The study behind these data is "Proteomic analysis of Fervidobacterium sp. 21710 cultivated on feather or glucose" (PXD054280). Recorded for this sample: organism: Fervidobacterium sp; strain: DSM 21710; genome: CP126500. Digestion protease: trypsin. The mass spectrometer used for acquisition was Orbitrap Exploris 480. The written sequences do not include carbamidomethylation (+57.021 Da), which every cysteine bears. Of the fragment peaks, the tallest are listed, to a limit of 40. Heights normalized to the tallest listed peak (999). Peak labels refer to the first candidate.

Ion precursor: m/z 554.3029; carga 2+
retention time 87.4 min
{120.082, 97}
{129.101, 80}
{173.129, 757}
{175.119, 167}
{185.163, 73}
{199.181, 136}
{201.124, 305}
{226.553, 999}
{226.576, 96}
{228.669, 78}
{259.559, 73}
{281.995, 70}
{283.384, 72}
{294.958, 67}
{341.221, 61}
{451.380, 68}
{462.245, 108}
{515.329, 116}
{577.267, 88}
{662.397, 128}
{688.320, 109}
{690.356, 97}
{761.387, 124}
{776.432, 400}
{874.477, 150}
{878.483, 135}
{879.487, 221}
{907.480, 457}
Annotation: 175.119 [y1 +R], 515.329 [y4 +LNL], 662.397 [y5 +F], 776.432 [y6 +N], 907.480 [y7 +M], 201.124 [b2 +SL], 173.129 [a2], 341.221 [int(LNL)], 120.082 [Imm-F]
Suggested sequence: SLMNFLNLR - 99%
Calculated mass: 1106.5906 Da; Precursor mass error: +0.5 ppm; Precursor neutral mass: 1106.591 Da